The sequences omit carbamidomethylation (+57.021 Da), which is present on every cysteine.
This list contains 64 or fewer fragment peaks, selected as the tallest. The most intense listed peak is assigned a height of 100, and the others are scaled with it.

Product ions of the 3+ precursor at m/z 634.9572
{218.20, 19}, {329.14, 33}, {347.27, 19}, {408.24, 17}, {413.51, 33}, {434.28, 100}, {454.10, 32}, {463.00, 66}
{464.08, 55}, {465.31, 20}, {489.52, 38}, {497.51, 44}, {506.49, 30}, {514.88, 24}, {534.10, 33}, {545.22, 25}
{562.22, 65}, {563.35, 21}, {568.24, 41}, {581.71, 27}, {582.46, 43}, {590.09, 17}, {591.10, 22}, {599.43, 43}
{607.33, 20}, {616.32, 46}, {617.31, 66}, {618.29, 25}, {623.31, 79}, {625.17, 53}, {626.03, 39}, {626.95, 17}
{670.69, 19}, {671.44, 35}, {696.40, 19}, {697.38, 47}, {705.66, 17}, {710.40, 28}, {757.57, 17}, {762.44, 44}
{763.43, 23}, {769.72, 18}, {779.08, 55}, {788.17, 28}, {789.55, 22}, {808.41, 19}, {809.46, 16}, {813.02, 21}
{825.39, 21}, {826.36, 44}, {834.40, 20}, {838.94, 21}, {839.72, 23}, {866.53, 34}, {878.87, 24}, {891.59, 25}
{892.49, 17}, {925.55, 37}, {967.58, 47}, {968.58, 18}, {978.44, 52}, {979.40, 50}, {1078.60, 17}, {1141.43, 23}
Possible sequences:
#1 QAEPAAQ[Deamidated]EVSEEAQSEAK - 90%
#2 Q[Deamidated]AEPAAQEVSEEAQSEAK - 5%
The peaks do not settle the modification site.
Chemical formula: C77H123N21O35; Precursor mass error: +0.4 ppm; Intensity explained: 41%; From protein: Dihydrolipoyllysine-residue succinyltransferase component of 2-oxoglutarate dehydrogenase complex (odhB, P16263); Protein positions: 102-119; Species: Bacillus subtilis; Measured neutral mass: 1901.850 Da; Residues whose order the peaks leave open: Q1-E3, P4-A6, E12-A13, A17-K18
What each peak is for the leading candidate:
218.20,y2+
329.14,b3+
347.27,y3+
408.24,b4-H2O+
434.28,y4+
489.52,y9++
545.22,y5-NH3+
562.22,y5+
563.35,y5+ M+1
568.24,b6+
671.44,b13++
697.38,b7+
762.44,y7+
763.43,y7+ M+1
779.08,b15++
788.17,y15++
808.41,b8-H2O+
826.36,b8+
834.40,b16-H2O++
878.87,b17++ or y17-H2O++
891.59,y8+
892.49,y8+ M+1
925.55,b9+
978.44,y9+
1141.43,b11+

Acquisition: organism=Bacillus subtilis subsp. subtilis str. 168. Recorded for this sample: strain: 168 trp+; material: cells (intracellular proteins); extract: Lys-C digest; method: LTQ Orbitrap Elite, CID. Tandem mass spectra were obtained by CID. Fragment m/z values are accurate only to about 0.5.